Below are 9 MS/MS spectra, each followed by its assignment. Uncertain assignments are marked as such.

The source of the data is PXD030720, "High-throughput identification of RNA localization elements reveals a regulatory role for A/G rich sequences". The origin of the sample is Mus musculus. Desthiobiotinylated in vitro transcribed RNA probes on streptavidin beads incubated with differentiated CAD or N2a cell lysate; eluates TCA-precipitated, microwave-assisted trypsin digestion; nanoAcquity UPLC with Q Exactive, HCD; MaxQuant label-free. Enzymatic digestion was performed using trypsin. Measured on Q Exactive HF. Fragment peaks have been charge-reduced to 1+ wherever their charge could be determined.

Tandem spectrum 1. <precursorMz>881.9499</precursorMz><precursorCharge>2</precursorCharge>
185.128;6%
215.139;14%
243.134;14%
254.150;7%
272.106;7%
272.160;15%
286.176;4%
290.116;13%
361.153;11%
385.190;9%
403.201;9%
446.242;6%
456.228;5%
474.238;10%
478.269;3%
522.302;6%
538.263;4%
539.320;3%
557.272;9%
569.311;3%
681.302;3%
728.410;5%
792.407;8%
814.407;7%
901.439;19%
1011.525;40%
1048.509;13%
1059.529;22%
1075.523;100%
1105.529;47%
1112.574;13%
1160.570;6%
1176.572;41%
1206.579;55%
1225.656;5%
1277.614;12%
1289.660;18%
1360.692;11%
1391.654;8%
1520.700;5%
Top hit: LASMALTPADWQM(ox)IAK - 0.75 or anything else - 0.25
Annotation:
478.27 → y4
792.41 → y6
1075.52 → y9
538.26 → y9^2
1176.57 → y10
1289.66 → y11
1360.69 → y12
185.13 → b2
272.16 → b3
403.20 → b4
474.24 → b5
728.41 → y6-CH4SO
1011.53 → y9-CH4SO
1112.57 → y10-CH4SO
1225.66 → y11-CH4SO
254.15 → b3-H2O
385.19 → b4-H2O
456.23 → b5-H2O
569.31 → b6-H2O
446.24 → a5
215.14 → internal LT
272.11 → internal ASM-H2O
286.18 → internal ALT
290.12 → internal ASM
361.15 → internal ASMA

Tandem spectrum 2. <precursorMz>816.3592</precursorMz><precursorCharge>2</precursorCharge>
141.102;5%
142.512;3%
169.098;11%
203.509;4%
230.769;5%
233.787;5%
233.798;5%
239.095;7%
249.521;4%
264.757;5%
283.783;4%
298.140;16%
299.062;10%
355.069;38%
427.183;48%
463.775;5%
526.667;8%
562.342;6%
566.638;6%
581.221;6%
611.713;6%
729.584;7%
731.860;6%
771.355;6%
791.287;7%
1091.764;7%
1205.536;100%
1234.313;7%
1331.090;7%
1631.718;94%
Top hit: PAEEPSSYPDEEGPK - 0.75 or anything else - 0.25
Annotation:
771.36 → y7
1205.54 → y11
169.10 → b2
298.14 → b3
427.18 → b4
141.10 → a2
1631.72 → precursor

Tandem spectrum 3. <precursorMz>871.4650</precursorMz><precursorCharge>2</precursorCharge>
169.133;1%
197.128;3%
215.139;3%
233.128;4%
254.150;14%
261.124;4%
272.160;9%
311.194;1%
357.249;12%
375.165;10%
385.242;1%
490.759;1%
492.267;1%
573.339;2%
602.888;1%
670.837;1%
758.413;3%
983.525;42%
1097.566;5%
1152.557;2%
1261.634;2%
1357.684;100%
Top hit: LTGLPYNPQGQGIVER - 0.90
Annotation:
573.34 → y5
758.41 → y7
983.53 → y9
492.27 → y9^2
1097.57 → y10
1357.68 → y12
215.14 → b2
272.16 → b3
385.24 → b4
670.84 → y12-NH3^2
197.13 → b2-H2O
254.15 → b3-H2O
1152.56 → b11-NH3
357.25 → a4
233.13 → internal PY-CO
261.12 → internal PY
375.17 → internal PYN

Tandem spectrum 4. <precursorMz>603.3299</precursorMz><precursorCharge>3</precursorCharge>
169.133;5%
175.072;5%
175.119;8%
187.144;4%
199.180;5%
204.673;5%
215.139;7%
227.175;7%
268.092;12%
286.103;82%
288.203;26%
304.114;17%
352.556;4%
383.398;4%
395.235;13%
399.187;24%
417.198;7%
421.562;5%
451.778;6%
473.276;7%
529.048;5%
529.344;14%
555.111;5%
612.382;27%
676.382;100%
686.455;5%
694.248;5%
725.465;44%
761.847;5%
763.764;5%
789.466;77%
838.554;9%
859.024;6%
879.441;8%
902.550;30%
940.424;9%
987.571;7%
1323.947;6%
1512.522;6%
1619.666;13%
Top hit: no peptide assigned

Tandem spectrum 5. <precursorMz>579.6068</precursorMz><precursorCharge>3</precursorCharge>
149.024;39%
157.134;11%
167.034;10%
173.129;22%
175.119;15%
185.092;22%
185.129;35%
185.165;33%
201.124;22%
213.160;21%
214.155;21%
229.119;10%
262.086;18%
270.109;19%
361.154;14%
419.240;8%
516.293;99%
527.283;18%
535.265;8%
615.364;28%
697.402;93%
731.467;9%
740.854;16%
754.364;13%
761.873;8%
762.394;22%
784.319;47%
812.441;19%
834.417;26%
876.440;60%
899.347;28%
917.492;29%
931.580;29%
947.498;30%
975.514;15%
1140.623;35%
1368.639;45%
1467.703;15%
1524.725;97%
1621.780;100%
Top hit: DPGVITYDLPTPPGEK plus a calcium ion in place of two protons (+37.947 Da), site not determined - 0.35 or anything else - 0.65
Annotation:
527.28 → y5
1368.64 → y12
1467.70 → y13
1524.73 → y14
1621.78 → y15
270.11 → b3
899.35 → b8
185.09 → a2

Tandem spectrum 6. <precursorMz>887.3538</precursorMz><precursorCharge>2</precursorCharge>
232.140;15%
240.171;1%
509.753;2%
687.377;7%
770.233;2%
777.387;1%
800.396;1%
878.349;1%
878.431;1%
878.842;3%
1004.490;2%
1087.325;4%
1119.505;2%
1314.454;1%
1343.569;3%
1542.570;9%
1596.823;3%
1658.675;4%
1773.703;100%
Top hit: DAEDAMDAMDGAVLDGR with a sodium ion in place of a proton (+21.982 Da); the site is not settled - 0.40 or anything else - 0.60
Annotation:
232.14 → y2
687.38 → y7
1004.49 → y10
1119.51 → y11
1658.68 → y16
770.23 → b7
1087.33 → b10
1314.45 → b13
1542.57 → b15
878.35 → precursor-H2O^2
878.84 → precursor-NH3^2
1773.70 → precursor

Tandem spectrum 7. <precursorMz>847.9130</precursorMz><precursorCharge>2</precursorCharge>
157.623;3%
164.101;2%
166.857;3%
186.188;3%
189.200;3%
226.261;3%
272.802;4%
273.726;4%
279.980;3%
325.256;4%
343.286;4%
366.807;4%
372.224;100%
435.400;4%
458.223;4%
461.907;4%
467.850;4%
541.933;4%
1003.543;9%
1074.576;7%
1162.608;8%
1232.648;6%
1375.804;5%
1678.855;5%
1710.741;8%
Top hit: SSGGSSASASGSSVTIPQK - 0.60 or anything else - 0.40
Annotation:
372.22 → y3
1003.54 → y10
1074.58 → y11
1232.65 → y13

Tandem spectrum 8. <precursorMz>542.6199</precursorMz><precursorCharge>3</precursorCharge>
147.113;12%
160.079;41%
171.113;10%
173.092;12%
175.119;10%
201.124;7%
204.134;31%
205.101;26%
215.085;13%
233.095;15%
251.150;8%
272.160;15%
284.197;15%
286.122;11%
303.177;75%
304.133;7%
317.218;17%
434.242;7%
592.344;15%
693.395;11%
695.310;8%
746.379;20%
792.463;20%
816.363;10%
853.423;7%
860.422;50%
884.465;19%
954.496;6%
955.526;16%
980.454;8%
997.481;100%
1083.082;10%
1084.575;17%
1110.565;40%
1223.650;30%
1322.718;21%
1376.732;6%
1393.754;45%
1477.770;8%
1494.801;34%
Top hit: MTAVLLHNSQLDQR - 0.99
Annotation:
175.12 → y1
303.18 → y2
746.38 → y6
860.42 → y7
997.48 → y8
1110.57 → y9
1223.65 → y10
1322.72 → y11
1393.75 → y12
1494.80 → y13
233.10 → b2
304.13 → b3
980.45 → y8-NH3
1376.73 → y12-NH3
1477.77 → y13-NH3
215.09 → b2-H2O
286.12 → b3-H2O
205.10 → a2
171.11 → internal AV
173.09 → internal TA
251.15 → internal LH
272.16 → internal TAV
284.20 → internal AVL

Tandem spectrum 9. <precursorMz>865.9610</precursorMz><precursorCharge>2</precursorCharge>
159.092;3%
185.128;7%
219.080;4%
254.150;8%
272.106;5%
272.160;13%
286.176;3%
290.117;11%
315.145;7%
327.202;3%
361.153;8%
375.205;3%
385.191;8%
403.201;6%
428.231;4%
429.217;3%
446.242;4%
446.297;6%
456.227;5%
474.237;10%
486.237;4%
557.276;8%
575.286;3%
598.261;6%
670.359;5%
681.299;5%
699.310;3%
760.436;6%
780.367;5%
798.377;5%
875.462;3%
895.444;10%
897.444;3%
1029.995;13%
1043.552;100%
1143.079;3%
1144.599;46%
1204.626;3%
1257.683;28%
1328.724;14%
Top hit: LASMALTPADWQTVVK - 0.75 or anything else - 0.25
Annotation:
446.30 → y4
760.44 → y6
875.46 → y7
1043.55 → y9
1144.60 → y10
1257.68 → y11
1328.72 → y12
185.13 → b2
272.16 → b3
403.20 → b4
474.24 → b5
254.15 → b3-H2O
385.19 → b4-H2O
456.23 → b5-H2O
670.36 → b7-H2O
375.21 → a4
446.24 → a5
219.08 → internal SM
272.11 → internal ASM-H2O
286.18 → internal ALT
290.12 → internal ASM
315.15 → internal WQ
361.15 → internal ASMA
598.26 → internal PADWQ
699.31 → internal PADWQT
159.09 → imm(W)